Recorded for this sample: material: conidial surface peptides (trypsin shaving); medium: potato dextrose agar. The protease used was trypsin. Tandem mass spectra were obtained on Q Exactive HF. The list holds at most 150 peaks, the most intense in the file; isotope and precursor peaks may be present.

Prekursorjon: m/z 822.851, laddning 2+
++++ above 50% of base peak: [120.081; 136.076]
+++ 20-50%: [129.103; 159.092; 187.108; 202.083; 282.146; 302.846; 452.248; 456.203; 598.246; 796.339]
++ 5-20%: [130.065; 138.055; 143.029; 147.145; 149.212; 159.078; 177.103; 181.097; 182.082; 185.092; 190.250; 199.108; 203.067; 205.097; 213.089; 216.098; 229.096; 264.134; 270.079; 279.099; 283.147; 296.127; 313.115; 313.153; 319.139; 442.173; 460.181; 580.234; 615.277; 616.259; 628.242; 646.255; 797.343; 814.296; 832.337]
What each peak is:
120.081 immonium F
136.076 immonium Y
159.078 internal TG
159.092 immonium W
177.103 a2
181.097 internal PT-H2O
182.082 y1
199.108 internal PT
202.083 internal SN
205.097 b2
216.098 internal TGG
279.099 y2-NH3
296.127 y2
319.139 b3
580.234 y6-H2O
598.246 y6
646.255 b7-NH3
796.339 y8
797.343 y8 M+1
832.337 b8-NH3
Likeliest peptide: FGNGETGWPTTGGSNY 70%; alternatively another sequence or form 30%
Observed mass: 1643.687 Da